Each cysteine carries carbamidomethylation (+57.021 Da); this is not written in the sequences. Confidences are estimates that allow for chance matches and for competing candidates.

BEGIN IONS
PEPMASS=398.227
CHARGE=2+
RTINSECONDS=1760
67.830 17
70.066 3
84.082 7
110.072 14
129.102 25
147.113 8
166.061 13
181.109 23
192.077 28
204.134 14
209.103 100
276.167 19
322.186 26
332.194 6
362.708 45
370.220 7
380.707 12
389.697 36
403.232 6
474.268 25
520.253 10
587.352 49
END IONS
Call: AHLAAGAGK - near certain
Molecular formula: C34H58N12O10
Theoretical neutral mass: 794.4399 Da
Explained intensity: 71%
Bonds covered: 7 of 8
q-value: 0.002
From protein: Glyceraldehyde-3-phosphate dehydrogenase (gapA, Q88P44)
Location: 111-119
Neutral mass: 794.439 Da
Specificity: one end was not made by the enzyme
Order not fixed by the main ion series: G6-A7
Fragment annotation: 209.103 = b2, 587.352 = y7, 362.708 = y8++, 322.186 = b3, 129.102 = y1-H2O, 474.268 = y6, 181.109 = a2, 204.134 = y2, 110.072 = immonium H, 147.113 = y1, 84.082 = immonium K-NH3, 403.232 = y5, 332.194 = y4

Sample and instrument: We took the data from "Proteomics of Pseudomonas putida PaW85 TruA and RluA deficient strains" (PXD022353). Source species: Pseudomonas putida KT2440. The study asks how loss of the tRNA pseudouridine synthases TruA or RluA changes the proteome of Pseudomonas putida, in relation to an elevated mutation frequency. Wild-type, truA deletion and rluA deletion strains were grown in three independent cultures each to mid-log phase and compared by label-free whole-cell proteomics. Sample conditions: strain: PaW85 (KT2440 isogenic); material: whole cells; genotype: wild type; medium: M9 glucose + casamino acids; time: mid-log phase. Peptides were generated by digestion with trypsin. MS used: LTQ Orbitrap XL.